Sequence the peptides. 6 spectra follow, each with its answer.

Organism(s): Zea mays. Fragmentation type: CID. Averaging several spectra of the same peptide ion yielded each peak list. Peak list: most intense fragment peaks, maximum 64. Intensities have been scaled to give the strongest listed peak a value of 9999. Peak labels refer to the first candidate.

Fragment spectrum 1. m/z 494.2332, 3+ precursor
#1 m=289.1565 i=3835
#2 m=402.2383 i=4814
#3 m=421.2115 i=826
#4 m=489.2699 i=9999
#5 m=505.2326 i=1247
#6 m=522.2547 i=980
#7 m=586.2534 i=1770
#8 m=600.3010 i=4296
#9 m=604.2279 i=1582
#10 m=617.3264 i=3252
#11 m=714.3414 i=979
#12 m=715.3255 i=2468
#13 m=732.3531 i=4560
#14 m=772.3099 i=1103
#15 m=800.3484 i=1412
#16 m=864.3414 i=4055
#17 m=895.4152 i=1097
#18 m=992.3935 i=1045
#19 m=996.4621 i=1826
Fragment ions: 289.1565 -> y3, 402.2383 -> y4, 489.2699 -> y5, 617.3264 -> y6, 732.3531 -> y7, 895.4152 -> y8, 996.4621 -> y9, 586.2534 -> b5, 864.3414 -> b7, 992.3935 -> b8, 600.3010 -> y6-NH3, 714.3414 -> y7-H2O, 715.3255 -> y7-NH3, 421.2115 -> b4-CH4SO, 522.2547 -> b5-CH4SO, 800.3484 -> b7-CH4SO
Putative peptide: M(ox)LSHTYDQSLGGR, probability 0.99
Monoisotopic mass: 1479.6776 Da; Intensity explained: 92%; Bond coverage: 7 of 12; Order not fixed by the main ion series: M1-H4, G11-R13

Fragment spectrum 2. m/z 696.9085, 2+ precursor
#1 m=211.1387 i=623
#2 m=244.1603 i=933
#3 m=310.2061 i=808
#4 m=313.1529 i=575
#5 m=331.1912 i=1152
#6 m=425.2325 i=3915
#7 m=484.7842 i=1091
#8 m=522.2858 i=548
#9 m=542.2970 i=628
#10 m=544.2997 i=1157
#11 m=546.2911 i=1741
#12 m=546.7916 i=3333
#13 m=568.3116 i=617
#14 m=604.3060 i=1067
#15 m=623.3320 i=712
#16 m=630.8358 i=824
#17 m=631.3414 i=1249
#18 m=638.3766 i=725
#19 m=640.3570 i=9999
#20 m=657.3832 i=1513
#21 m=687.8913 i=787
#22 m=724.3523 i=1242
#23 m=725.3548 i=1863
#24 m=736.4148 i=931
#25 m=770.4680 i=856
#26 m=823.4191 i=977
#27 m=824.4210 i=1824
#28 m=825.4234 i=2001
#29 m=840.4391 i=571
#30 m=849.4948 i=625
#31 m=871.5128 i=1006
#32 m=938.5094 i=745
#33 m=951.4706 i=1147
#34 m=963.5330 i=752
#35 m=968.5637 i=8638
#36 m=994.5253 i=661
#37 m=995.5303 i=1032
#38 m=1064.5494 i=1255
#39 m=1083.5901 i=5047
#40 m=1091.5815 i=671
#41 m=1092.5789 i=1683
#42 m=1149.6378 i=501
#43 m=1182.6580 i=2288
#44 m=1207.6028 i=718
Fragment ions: 244.1603 -> y2, 331.1912 -> y3, 544.2997 -> y5, 657.3832 -> y6, 770.4680 -> y7, 871.5128 -> y8, 968.5637 -> y9, 484.7842 -> y9++, 1083.5901 -> y10, 542.2970 -> y10++, 1182.6580 -> y11, 640.3570 -> y12++, 211.1387 -> b2, 310.2061 -> b3, 425.2325 -> b4, 522.2858 -> b5, 623.3320 -> b6, 736.4148 -> b7, 849.4948 -> b8, 963.5330 -> b9, 1149.6378 -> b11, 687.8913 -> parent-H2O++, 638.3766 -> internal PTLLNV
Putative peptide: LPVDPTLLNVSPK, probability 0.99
Monoisotopic mass: 1391.8024 Da; Intensity explained: 64%; Bond coverage: 11 of 12; Order not fixed by the main ion series: P12-K13

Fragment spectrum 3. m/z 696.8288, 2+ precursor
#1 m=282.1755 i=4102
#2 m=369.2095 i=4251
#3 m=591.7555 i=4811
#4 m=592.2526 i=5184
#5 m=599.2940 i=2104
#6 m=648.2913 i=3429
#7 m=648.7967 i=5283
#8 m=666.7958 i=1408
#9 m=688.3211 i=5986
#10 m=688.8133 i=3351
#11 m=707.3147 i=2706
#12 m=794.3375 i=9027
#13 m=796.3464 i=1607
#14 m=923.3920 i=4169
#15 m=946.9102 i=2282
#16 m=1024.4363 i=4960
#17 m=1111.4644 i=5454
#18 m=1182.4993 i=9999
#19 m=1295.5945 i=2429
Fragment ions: 707.3147 -> y5, 794.3375 -> y6, 923.3920 -> y7, 1024.4363 -> y8, 1111.4644 -> y9, 1182.4993 -> y10, 591.7555 -> y10++, 1295.5945 -> y11, 648.2913 -> y11++, 282.1755 -> b3, 369.2095 -> b4, 599.2940 -> b6, 688.3211 -> parent-NH3++, 592.2526 -> y10++ isotope, 648.7967 -> y11++ isotope, 688.8133 -> parent-NH3++ isotope
Putative peptide: PLASTESEEHHR, probability 0.99
Monoisotopic mass: 1391.6430 Da; Intensity explained: 94%; Bond coverage: 7 of 11; Order not fixed by the main ion series: E8-R12

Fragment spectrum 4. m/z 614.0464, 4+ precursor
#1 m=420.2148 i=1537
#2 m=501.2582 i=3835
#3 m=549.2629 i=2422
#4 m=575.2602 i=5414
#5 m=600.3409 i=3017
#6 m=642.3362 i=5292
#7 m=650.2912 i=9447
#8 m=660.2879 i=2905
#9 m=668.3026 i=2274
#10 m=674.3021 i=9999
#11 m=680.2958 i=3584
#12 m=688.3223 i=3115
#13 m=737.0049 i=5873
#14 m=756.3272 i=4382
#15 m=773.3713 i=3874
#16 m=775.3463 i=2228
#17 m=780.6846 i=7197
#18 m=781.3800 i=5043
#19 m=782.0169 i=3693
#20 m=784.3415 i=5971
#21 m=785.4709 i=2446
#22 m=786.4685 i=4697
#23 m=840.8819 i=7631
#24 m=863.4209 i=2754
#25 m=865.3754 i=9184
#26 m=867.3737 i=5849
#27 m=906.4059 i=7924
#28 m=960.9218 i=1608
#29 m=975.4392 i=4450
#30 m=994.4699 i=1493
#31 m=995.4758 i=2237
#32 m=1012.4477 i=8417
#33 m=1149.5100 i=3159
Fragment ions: 420.2148 -> y3, 549.2629 -> y4, 680.2958 -> y5, 865.3754 -> y7, 1012.4477 -> y8, 1149.5100 -> y9, 575.2602 -> y9++, 674.3021 -> y11++, 784.3415 -> y13++, 840.8819 -> y14++, 906.4059 -> y15++, 650.2912 -> y16+++, 737.0049 -> y18+++, 780.6846 -> y19+++, 642.3362 -> b5, 773.3713 -> b6, 775.3463 -> y13-H2O++, 668.3026 -> internal PTHFGQ
Putative peptide: LMFIHMLGYPTHFGQMEC(cam)LK, probability 0.99
Monoisotopic mass: 2452.1564 Da; Intensity explained: 66%; Bond coverage: 13 of 19; Order not fixed by the main ion series: F3-I4, G8-Y9, P10-T11, G14-Q15, C18-K20

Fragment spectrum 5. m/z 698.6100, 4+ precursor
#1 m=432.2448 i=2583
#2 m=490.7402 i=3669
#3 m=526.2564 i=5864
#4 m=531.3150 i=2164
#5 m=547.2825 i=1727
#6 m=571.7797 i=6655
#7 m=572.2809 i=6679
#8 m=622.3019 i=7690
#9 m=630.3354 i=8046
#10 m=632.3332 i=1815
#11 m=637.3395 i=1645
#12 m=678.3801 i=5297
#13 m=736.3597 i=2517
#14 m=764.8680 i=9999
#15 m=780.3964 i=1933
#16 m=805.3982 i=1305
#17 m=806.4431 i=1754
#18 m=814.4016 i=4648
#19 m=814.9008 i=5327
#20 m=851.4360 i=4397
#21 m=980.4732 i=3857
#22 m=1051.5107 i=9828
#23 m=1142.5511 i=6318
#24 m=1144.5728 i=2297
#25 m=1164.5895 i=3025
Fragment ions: 630.3354 -> y5, 1142.5511 -> y10, 571.7797 -> y10++, 622.3019 -> y11++, 736.3597 -> y13++, 764.8680 -> y14++, 814.4016 -> y15++, 780.3964 -> b7, 851.4360 -> b8, 980.4732 -> b9, 490.7402 -> b9++, 1051.5107 -> b10, 526.2564 -> b10++, 1164.5895 -> b11, 632.3332 -> b12++, 805.3982 -> y15-H2O++, 572.2809 -> y10++ isotope, 814.9008 -> y15++ isotope
Putative peptide: MAIVHDIAEAIVGDITPSDNVPKEEK, probability 0.90
Monoisotopic mass: 2790.4110 Da; Intensity explained: 84%; Bond coverage: 10 of 25; Order not fixed by the main ion series: M1-I7, D14-I15, P17-V21, P22-K26

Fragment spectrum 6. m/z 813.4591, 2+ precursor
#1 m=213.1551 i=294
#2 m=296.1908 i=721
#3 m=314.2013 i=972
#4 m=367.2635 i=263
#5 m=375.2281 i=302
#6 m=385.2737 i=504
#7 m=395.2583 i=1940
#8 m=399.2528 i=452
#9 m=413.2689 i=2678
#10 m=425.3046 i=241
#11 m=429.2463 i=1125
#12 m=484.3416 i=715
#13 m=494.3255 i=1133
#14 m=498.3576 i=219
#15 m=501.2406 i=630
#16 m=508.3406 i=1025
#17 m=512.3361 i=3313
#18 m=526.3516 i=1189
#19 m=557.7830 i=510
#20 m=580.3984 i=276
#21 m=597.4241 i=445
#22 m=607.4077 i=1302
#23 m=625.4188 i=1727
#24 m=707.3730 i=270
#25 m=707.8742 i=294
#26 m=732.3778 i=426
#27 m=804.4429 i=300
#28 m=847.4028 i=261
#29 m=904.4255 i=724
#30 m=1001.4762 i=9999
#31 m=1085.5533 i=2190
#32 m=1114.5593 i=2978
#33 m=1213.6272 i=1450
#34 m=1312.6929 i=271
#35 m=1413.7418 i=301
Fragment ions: 375.2281 -> y3, 732.3778 -> y6, 847.4028 -> y7, 904.4255 -> y8, 1001.4762 -> y9, 501.2406 -> y9++, 1114.5593 -> y10, 557.7830 -> y10++, 1213.6272 -> y11, 1312.6929 -> y12, 1413.7418 -> y13, 707.3730 -> y13++, 213.1551 -> b2, 314.2013 -> b3, 413.2689 -> b4, 512.3361 -> b5, 625.4188 -> b6, 296.1908 -> b3-H2O, 395.2583 -> b4-H2O, 494.3255 -> b5-H2O, 607.4077 -> b6-H2O, 385.2737 -> a4, 484.3416 -> a5, 597.4241 -> a6, 804.4429 -> parent-H2O++, 399.2528 -> internal VTVV, 707.8742 -> y13++ isotope
Putative peptide: LVTVVLPGDEIDSLR, probability 0.99
Monoisotopic mass: 1624.9036 Da; Intensity explained: 84%; Bond coverage: 9 of 14; Order not fixed by the main ion series: L1-V2, E10-D12, S13-R15